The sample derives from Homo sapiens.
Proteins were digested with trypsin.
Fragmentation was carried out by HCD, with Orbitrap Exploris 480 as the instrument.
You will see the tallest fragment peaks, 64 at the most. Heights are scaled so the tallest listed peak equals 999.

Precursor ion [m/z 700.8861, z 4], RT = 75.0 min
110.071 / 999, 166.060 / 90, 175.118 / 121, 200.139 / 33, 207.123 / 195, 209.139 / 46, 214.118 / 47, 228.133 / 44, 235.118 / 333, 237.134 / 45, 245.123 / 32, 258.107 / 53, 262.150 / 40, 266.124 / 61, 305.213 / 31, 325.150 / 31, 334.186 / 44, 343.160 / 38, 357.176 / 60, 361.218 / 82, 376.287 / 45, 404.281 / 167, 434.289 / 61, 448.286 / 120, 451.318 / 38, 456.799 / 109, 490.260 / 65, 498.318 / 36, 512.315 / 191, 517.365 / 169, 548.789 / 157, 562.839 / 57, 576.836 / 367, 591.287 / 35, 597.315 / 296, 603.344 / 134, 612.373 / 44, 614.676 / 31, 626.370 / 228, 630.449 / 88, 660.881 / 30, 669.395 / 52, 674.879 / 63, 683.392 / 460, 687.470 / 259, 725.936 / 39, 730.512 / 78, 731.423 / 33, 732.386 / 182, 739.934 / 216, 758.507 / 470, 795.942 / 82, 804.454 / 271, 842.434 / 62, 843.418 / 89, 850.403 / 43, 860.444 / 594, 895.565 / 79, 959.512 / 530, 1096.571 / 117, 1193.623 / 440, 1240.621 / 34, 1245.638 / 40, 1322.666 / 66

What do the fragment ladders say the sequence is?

Precursor m/z 700.8861, charge 4+, neutral mass 2799.515 Da.

The y series goes from the C-terminus, and its starting value is water plus a proton (19.018):
y1 175.118: +156.100 = R
y2 262.150: +87.032 = S
y3 361.218: +99.068 = V
y4 490.260: +129.042 = E
y5 603.344: +113.084 = L/I
y6 732.386: +129.042 = E
y7 860.444: +128.058 = Q
y8 959.512: +99.068 = V
y9 1096.571: +137.059 = H
y10 1193.623: +97.052 = P
y11 1322.666: +129.043 = E
Beyond the last y ion, up to the whole peptide (MH+): 1477.86 = an unread stretch

b ions, from the N-terminus, starting at a proton (1.007):
b1 404.281: +403.274 = V with the terminal +304.21
b2 517.365: +113.084 = L/I
b3 630.449: +113.084 = L/I
b4 687.470: +57.021 = G
b5 758.507: +71.037 = A
b6 895.565: +137.058 = H

Given the precursor mass, the b ion at 895.565 and the y ion at 1322.666 break bonds that are 583.30 apart: an unread stretch

Sequence with mass gaps: [TMTpro]-VLLGAH[583.30]EPHVQELEVSR. Any L could be I.

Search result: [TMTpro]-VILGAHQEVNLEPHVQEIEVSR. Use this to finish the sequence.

QEVNL weighs 583.297, for the gap of 583.30.
Its calculated mass is 2799.520 Da, and the precursor gives 2799.515.

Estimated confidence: very strong, 99%
What each peak is: 110.071 [Imm-H] | 175.118 [y1] | 200.139 [int NL-CO] | 207.123 [int PH-CO] | 209.139 [int HV-CO] | 214.118 [int VN] | 228.133 [int NL] | 235.118 [int PH] | 237.134 [int HV] | 245.123 [y2-NH3] | 258.107 [int QE] | 262.150 [y2] | 266.124 [int HQ] | 305.213 [cleaved tag] | 325.150 [int EVN-H2O] | 334.186 [int PHV] | 343.160 [int EVN] | 357.176 [int QEV] | 361.218 [y3] | 376.287 [a1] | 404.281 [b1] | 448.286 [b6^2+] | 490.260 [y4] | 512.315 [b7^2+] | 517.365 [b2] | 548.789 [y9^2+] | 576.836 [b8^2+] | 591.287 [int PHVQE] | 597.315 [y10^2+] | 603.344 [y5] | 614.676 [b14^3+] | 626.370 [b9^2+] | 630.449 [b3] | 674.879 [b10-NH3^2+] | 683.392 [b10^2+] | 687.470 [b4] | 730.512 [a5] | 731.423 [b11-NH3^2+] | 732.386 [y6] | 739.934 [b11^2+] | 758.507 [b5] | 795.942 [b12-NH3^2+] | 804.454 [b12^2+] | 842.434 [y7-H2O] | 843.418 [y7-NH3] | 860.444 [y7] | 895.565 [b6] | 959.512 [y8] | 1096.571 [y9] | 1193.623 [y10] | 1322.666 [y11]